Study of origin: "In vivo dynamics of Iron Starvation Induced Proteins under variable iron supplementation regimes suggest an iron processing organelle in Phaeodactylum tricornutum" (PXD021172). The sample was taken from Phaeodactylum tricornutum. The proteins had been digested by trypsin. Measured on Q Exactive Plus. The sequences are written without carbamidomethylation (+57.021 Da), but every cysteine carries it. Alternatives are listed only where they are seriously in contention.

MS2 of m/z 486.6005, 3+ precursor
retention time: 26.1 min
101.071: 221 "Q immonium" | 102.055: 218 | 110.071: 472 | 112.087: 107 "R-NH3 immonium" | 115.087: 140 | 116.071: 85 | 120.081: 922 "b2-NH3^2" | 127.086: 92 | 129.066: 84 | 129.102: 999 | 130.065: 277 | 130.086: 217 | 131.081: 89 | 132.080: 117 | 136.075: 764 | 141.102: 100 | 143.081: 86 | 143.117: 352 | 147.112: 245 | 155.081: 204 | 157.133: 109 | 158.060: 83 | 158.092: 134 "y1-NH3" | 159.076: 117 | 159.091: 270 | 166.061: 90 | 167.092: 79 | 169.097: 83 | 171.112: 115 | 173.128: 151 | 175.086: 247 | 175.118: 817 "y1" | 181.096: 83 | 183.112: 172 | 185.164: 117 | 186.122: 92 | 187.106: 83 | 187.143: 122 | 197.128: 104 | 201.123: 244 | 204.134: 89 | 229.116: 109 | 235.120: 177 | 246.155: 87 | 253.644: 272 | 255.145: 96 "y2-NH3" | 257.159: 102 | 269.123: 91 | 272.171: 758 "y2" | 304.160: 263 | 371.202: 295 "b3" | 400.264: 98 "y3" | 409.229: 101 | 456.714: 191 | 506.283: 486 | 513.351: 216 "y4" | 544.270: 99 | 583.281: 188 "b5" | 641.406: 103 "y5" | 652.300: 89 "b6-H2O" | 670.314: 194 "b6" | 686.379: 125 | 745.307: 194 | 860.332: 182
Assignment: RVDPDSFQLKPR, 0.99
Calculated mass: 1456.7787 Da; Cleavages seen: 8 of 11; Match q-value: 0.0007; Species: Phaeodactylum tricornutum; Measured neutral mass: 1456.780 Da; Stretches of unproven order: R1-D3, P4-D5